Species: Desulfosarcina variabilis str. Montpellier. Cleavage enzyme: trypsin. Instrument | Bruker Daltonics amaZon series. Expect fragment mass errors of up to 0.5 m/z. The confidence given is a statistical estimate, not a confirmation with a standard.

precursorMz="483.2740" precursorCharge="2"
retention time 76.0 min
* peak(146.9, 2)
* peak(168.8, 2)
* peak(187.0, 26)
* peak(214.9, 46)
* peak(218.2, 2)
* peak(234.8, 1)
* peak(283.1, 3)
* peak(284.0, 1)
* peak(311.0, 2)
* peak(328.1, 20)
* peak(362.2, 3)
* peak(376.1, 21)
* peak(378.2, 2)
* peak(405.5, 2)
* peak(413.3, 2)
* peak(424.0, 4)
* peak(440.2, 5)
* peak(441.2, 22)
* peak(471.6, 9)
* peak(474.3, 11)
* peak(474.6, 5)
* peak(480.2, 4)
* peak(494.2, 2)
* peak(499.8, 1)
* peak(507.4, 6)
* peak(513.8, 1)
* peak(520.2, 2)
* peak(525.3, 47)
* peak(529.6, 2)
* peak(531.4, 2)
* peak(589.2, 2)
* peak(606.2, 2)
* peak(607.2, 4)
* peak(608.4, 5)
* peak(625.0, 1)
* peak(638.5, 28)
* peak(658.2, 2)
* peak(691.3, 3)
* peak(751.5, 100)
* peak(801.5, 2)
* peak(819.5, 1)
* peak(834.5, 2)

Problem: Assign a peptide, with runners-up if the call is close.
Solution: DVLIYSGAK
Probability: 99%
Also possible: none

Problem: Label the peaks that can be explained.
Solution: 187.0 a2, 214.9 b2, 218.2 y2, 328.1 b3, 362.2 y4, 376.1 y7²⁺, 441.2 b4, 474.3 prec-H2O²⁺, 507.4 y5-H2O, 525.3 y5, 638.5 y6, 691.3 b6, 751.5 y7

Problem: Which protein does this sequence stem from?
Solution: Formate--tetrahydrofolate ligase (fhs, A0A5K8A1M9, Desulfosarcina ovata), residues 542 to 550 (shared; other genes: 1).

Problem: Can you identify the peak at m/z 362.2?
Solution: That peak, m/z 362.2, is y4: the last 4 residues (SGAK), charge 1+.